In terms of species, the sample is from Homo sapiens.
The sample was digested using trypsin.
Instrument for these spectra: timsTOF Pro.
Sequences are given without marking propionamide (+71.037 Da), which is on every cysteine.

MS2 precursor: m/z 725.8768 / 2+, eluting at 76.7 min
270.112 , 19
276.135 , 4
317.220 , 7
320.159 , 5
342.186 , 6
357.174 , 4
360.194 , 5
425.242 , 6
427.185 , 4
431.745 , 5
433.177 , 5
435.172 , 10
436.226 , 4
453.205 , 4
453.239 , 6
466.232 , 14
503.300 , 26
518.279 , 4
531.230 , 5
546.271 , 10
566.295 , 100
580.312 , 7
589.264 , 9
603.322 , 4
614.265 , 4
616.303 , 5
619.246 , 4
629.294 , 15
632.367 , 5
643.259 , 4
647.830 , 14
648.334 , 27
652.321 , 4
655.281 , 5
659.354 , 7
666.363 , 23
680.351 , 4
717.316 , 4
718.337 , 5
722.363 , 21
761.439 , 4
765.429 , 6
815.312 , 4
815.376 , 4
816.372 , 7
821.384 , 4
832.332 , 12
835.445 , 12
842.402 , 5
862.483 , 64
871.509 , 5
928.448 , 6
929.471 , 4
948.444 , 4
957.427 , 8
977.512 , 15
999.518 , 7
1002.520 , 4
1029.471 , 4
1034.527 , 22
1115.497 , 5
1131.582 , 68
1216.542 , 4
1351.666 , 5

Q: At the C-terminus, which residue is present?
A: It is lysine (K).

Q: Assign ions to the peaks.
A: [(317.220, "y3"), (503.300, "y4"), (666.363, "y5"), (765.429, "y6"), (862.483, "y7"), (431.745, "y7^2+"), (977.512, "y8"), (1034.527, "y9"), (1131.582, "y10"), (566.295, "y10^2+"), (647.830, "y11^2+"), (1351.666, "y12"), (320.159, "b3"), (589.264, "b6"), (948.444, "b9"), (360.194, "internal-PVY"), (466.232, "internal-PGDPV"), (546.271, "internal-PVYW"), (629.294, "internal-PGDPVY"), (659.354, "internal-PVYWL")]

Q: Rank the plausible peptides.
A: VGYPGDPVYWLGK (confidence 0.99)

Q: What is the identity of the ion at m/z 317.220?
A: It is y3 at m/z 317.220: the last 3 residues (LGK), charge 1+.